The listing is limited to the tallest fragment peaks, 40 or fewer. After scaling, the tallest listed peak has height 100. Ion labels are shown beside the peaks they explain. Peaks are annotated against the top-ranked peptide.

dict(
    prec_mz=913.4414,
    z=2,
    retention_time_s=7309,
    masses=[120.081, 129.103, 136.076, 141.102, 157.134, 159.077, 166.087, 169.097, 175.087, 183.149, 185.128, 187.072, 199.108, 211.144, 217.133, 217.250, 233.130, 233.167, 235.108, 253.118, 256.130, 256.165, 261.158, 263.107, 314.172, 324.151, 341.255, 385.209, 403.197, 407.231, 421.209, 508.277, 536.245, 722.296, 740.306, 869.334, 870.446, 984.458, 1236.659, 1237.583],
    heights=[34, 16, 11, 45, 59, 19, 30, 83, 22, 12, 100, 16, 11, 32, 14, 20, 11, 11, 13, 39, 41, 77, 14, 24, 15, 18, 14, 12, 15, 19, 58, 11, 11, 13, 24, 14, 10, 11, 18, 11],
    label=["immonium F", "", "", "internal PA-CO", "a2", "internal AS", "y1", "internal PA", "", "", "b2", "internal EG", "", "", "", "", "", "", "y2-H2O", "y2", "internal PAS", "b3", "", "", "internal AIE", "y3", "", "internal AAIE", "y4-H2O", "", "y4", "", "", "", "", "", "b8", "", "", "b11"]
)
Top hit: LAAIEGEWHTEPAPASF
P(correct): 0.99
Mods: none | Precursor error: -0.0 ppm | Intensity explained: 68% | Backbone bonds with an ion: 8 of 16 | Protein match: Cytochrome D ubiquinol oxidase subunit I (cydA, B4ESR3) | Protein positions: 253-269 | Neutral mass: 1824.868 Da | Peptide ends: one end was not made by the enzyme

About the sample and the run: Species in the dataset: Candida albicans and Proteus mirabilis HI4320. Experimental condition: strain: HI4320; medium: KBM cell culture medium; treatment: none (unconditioned medium); time: 5 h. Digestion: trypsin. The instrument was Q Exactive HF.